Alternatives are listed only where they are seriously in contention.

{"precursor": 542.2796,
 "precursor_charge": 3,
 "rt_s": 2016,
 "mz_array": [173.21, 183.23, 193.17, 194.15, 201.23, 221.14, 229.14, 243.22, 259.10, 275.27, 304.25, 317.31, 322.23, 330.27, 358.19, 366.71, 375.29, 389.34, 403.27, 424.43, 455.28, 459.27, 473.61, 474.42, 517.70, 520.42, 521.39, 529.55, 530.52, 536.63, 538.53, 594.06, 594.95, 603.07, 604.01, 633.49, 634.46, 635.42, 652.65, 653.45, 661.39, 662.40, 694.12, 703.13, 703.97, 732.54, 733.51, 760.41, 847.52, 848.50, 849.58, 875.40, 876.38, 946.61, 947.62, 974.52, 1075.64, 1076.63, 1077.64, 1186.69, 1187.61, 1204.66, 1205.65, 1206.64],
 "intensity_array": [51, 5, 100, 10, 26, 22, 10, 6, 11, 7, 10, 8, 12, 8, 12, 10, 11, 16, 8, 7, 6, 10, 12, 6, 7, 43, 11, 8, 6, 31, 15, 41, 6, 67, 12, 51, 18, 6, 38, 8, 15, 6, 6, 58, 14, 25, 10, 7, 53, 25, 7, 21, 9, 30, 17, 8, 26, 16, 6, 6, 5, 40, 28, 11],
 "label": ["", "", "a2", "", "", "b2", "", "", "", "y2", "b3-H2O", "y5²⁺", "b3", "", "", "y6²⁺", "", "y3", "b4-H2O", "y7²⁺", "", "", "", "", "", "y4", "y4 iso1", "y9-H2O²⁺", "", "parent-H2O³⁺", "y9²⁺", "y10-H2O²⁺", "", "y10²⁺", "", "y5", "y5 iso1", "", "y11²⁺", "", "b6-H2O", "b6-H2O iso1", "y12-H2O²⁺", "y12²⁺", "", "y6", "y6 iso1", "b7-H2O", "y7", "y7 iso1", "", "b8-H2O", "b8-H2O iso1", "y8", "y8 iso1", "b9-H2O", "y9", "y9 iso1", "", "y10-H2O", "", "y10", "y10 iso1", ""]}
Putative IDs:
1. GYTVEEVDVLMNKK, 0.99
Modifications: none; Molecular formula: C71H117N17O24S; Calculated mass: 1623.8178 Da; Share of listed intensity explained: 78%; Backbone bonds with an ion: 11 of 13; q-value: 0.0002

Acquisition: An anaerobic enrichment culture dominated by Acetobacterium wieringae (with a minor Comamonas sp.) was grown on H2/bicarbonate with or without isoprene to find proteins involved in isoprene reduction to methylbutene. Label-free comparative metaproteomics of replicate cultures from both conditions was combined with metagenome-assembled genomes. Recorded for this sample: organism: enrichment culture (Acetobacterium wieringae and Comamonas sp.); material: cells; medium: H2/bicarbonate minimal medium; treatment: no isoprene; time: 10 days. The digesting enzyme was trypsin. Instrument: Orbitrap Fusion Lumos; fragmentation: HCD. Fragments were measured at unit resolution, so match them within 0.5 m/z.